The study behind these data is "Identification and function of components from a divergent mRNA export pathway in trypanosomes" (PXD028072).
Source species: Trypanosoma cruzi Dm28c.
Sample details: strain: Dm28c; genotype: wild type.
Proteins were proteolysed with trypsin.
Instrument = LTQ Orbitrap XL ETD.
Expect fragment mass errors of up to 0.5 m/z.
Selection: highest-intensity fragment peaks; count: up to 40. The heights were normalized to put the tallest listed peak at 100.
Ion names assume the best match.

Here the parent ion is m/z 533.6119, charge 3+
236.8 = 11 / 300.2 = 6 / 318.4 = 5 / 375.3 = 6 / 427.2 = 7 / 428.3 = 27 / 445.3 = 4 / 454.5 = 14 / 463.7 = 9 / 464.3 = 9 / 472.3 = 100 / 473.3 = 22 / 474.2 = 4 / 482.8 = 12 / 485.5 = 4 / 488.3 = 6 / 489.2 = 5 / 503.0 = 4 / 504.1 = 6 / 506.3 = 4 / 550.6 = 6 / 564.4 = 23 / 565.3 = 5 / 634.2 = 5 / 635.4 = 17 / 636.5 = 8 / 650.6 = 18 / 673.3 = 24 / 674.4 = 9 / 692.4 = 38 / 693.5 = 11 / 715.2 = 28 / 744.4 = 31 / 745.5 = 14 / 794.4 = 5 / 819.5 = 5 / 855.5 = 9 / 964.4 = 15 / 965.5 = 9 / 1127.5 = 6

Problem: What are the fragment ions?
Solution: 375.3: y3 +SLR, 472.3: y4 +P, 236.8: y4^2, 635.4: y5 +Y, 318.4: y5^2, 692.4: y6 +G, 855.5: y7 +Y, 428.3: y7^2, 463.7: y8^2 +A, 650.6: y11^2 +PYI, 715.2: y12^2 +E, 300.2: b3 +AVE, 673.3: b6 +PYI, 744.4: b7 +A, 454.5: b8^2 +Y, 964.4: b9 +G, 482.8: b9^2, 1127.5: b10 +Y, 564.4: b10^2, 445.3: b8-H2O^2, 473.3: y4+i, 636.5: y5+i, 693.5: y6+i, 745.5: b7+i, 965.5: b9+i

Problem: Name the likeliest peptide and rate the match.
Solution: AVEPYIAYGYPSLR
Match confidence: 0.99
Not ruled out: nothing close

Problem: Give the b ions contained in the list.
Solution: b3, b6, b7, b8, b9 and b10.

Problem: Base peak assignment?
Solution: For m/z 472.3, the assignment is y4: the last 4 residues (PSLR), charge 1+.

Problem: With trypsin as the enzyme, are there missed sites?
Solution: Zero missed sites.

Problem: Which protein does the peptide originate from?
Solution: 60S ribosomal protein L7 (TCDM_01378, V5DR72), residues 129 to 142.